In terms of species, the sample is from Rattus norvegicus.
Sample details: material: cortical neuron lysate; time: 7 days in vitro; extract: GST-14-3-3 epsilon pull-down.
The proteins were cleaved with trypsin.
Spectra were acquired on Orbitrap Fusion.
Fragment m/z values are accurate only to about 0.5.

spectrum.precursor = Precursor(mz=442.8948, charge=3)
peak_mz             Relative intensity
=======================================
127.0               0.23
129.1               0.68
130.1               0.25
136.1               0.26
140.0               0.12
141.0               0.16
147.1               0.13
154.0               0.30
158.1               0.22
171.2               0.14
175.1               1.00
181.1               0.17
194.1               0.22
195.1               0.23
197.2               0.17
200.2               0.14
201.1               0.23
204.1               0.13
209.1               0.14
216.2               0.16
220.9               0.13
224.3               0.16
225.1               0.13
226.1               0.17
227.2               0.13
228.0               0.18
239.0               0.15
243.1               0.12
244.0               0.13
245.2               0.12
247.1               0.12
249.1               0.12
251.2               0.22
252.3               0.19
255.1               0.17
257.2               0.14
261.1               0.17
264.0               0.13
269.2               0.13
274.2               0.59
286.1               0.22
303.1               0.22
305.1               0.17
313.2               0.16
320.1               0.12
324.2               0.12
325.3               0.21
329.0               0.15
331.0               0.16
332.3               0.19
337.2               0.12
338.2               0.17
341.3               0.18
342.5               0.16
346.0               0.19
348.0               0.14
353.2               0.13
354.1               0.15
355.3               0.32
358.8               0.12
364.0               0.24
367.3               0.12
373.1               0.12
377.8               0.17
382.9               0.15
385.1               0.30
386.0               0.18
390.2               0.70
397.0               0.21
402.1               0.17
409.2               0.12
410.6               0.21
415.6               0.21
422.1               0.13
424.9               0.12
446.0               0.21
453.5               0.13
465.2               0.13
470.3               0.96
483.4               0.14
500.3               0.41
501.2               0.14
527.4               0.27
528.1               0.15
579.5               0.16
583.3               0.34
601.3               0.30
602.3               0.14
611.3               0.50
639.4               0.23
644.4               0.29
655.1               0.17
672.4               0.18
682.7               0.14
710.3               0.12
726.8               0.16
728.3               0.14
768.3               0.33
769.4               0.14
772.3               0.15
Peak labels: {"129.1": "a1", "175.1": "y1", "303.1": "y2", "341.3": "b3", "390.2": "y3", "470.3": "b4", "527.4": "y4", "583.3": "b5-H2O", "601.3": "b5", "602.3": "b5 isotope", "672.4": "b6"}
Proposed sequence: RALEMAQHSQR
Probability correct: 0.99
Modified residues: none | Formula: C53H91N21O17S | Precursor error: +0.2 ppm | Share of listed intensity explained: 24% | Measured neutral mass: 1325.663 Da